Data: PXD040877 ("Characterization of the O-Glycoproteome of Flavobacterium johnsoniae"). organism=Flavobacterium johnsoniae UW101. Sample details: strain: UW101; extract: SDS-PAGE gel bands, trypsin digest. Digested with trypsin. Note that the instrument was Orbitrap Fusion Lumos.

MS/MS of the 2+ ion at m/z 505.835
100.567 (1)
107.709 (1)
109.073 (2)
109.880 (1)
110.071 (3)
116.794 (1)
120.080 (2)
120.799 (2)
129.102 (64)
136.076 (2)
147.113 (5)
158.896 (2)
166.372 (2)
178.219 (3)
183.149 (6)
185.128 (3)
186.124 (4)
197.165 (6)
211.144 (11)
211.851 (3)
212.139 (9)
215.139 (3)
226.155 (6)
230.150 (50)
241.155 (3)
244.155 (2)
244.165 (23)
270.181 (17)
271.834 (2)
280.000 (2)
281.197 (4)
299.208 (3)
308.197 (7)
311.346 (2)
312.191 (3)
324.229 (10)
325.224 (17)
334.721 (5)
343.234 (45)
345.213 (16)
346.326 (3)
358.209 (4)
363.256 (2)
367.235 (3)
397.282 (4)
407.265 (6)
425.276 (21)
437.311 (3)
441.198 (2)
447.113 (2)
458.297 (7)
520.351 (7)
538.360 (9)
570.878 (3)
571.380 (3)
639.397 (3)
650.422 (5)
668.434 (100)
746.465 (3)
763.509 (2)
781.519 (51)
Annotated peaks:
147.113: y1
244.165: y2
345.213: y3
458.297: y4
571.380: y5
668.434: y6
334.721: y6^2
781.519: y7
230.150: b2
343.234: b3
129.102: y1-H2O
226.155: y2-H2O
650.422: y6-H2O
763.509: y7-H2O
212.139: b2-H2O
325.224: b3-H2O
183.149: int. LP-CO
211.144: int. LP
215.139: int. IT
312.191: int. ITP
324.229: int. LPI
425.276: int. PIIT
437.311: int. LPII
Likeliest peptide: TKLPIITPK
Estimated confidence: very high, 99%
Elemental formula: C48H87N11O12
Theoretical neutral mass: 1009.6536 Da
Matched intensity: 78%
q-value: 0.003
Protein's organism: Flavobacterium johnsoniae
Measured neutral mass: 1009.655 Da
Peptide ends: one end was not made by the enzyme
Stretches of unproven order: T1-K2